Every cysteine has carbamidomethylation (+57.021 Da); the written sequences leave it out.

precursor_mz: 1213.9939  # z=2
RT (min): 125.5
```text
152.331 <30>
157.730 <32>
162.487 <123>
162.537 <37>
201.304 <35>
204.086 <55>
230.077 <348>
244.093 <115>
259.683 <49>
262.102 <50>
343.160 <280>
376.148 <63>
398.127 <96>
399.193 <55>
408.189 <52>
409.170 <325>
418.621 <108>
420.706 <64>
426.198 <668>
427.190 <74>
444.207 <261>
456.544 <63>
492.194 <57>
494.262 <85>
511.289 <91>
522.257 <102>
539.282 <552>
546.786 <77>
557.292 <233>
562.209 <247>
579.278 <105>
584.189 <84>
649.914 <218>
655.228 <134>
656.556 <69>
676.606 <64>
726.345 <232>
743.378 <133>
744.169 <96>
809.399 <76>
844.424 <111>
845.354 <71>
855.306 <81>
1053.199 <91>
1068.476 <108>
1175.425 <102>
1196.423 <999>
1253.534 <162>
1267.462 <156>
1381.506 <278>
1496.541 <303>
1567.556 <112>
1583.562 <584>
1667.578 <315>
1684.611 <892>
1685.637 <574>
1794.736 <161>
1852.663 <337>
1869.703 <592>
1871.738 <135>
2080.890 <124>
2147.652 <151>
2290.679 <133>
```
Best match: DNLTLWTSDNAPDEAEAGEGGEN and a sodium ion in place of a proton (+21.982 Da), position not fixed by the fragments
Match confidence: fairly confident
From protein: 14-3-3 protein zeta/delta (ywhaqb, A0A6P6LLK3)
Protein positions: 223-245
Measured neutral mass: 2425.973 Da
Fragment annotation: 262.102 y2, 376.148 y4, 584.189 y6, 655.228 y7, 855.306 y9, 1196.423 y12, 1267.462 y13, 1381.506 y14, 1496.541 y15, 1583.562 y16, 1684.611 y17, 230.077 b2, 343.160 b3, 444.207 b4, 557.292 b5, 743.378 b6, 844.424 b7, 244.093 y2-H2O, 1667.578 y17-NH3, 1852.663 y18-H2O, 426.198 b4-H2O, 539.282 b5-H2O, 726.345 b6-NH3

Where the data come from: This sample is of Carassius carassius origin. Conditions of this sample: material: brain; extract: phosphopeptides (TiO2 enrichment). The protease here was trypsin. Mass spectrometer: Q Exactive.